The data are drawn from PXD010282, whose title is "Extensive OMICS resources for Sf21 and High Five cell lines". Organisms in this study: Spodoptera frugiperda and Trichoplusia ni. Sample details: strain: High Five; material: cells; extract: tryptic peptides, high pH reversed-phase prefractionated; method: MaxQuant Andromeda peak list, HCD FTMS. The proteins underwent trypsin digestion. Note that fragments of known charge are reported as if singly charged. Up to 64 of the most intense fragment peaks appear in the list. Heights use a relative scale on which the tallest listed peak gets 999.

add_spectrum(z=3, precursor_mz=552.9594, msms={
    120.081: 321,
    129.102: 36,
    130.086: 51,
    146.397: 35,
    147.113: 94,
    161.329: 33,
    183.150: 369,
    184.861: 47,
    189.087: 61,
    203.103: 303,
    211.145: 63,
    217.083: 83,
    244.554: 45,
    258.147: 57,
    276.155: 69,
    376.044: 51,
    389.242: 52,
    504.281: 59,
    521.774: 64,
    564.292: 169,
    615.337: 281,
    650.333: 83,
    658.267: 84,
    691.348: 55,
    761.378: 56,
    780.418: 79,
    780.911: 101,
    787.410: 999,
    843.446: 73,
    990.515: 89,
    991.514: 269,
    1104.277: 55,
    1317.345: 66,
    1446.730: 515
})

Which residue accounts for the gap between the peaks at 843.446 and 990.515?
Delta = 147.069; match: phenylalanine (F) (residue mass 147.068).

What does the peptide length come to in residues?
Residues: 14.

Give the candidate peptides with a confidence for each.
PLFTAHFDIPELEK (very high, 99%)

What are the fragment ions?
1446.73: y12, 183.15: a2, 120.08: imm(F), 615.34: y5, 564.29: y9 2+, 147.11: y1, 990.52: y8, 650.33: y11 2+, 780.42: y13 2+, 843.45: y7, 276.16: y2, 521.77: b9 2+, 211.15: b2, 258.15: y2-H2O, 389.24: y3, 130.09: y1-NH3, 129.10: y1-H2O

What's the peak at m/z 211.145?
Assignment for m/z 211.145: b2, i.e. the first 2 residues (PL), charge 1+.

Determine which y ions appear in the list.
y1, y2, y3, y5, y7, y8, y9, y11, y12 and y13.

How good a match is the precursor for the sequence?
The deviation from the calculated m/z of 552.9592 is +0.3 ppm.